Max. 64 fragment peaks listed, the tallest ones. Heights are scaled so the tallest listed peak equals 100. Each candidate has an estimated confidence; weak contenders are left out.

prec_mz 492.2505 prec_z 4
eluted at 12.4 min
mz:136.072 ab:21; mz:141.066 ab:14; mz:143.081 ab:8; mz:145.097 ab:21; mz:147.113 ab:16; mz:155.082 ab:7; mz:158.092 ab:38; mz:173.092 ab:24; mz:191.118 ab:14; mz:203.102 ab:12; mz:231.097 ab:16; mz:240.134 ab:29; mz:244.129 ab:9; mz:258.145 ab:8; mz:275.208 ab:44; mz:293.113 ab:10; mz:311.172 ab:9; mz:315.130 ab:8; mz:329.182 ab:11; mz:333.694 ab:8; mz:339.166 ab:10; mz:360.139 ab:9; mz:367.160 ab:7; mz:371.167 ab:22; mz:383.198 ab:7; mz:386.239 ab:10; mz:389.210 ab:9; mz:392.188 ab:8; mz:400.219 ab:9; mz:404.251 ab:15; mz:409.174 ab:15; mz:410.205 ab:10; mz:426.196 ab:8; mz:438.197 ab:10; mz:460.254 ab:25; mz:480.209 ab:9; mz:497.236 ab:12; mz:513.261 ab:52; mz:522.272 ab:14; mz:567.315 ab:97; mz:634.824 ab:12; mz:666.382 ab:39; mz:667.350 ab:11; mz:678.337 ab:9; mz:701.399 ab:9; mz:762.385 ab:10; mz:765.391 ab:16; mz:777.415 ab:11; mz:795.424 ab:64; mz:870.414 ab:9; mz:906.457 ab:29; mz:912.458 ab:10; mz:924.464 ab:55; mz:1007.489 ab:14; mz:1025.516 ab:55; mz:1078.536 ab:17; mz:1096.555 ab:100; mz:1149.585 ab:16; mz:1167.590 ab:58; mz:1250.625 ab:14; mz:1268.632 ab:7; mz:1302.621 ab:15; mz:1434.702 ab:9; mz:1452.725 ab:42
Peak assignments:
  147.11 y1
  275.21 y2
  404.25 y3
  567.32 y4
  666.38 y5
  333.69 y5++
  795.42 y6
  924.46 y7
  1025.52 y8
  513.26 y8++
  1096.56 y9
  1167.59 y10
  1268.63 y11
  634.82 y11++
  678.34 y12++
  1452.73 y13
  762.39 y14++
  315.13 b3
  386.24 y3-H2O
  777.42 y6-H2O
  389.21 y6-H2O++
  906.46 y7-H2O
  1078.54 y9-H2O
  1149.59 y10-H2O
  1250.63 y11-H2O
  1434.70 y13-H2O
  426.20 b4-NH3
  497.24 b5-NH3
  158.09 a2
  143.08 int(AA)
  145.10 int(TA-CO)
  155.08 int(TA-H2O)
  173.09 int(TA)
  203.10 int(TE-CO)
  231.10 int(TE)
  240.13 int(EK-H2O)
  244.13 int(TAA)
  258.15 int(EK)
  293.11 int(YE)
  311.17 int(AEK-H2O)
  329.18 int(AEK)
  360.14 int(TEE)
  400.22 int(AEKA)
Putative IDs:
- NAEKAPSTAATEEVYEKK (0.99)
Molecular formula: C84H136N22O32 | Error: +1.9 ppm | Intensity explained: 79% | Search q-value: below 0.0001 | Measured neutral mass: 1964.973 Da | Order taken from the database: N1-E3

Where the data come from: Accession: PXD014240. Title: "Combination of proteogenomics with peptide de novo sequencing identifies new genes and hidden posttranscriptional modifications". The biological material was derived from Sordaria macrospora. Sample details: strain: R19027 (wild type); genotype: wild type; genome: PRJNA391581; material: mycelium; time: 7 days; medium: BMM liquid medium; method: trypsin digestion, pH 8. The enzyme used for digestion was trypsin.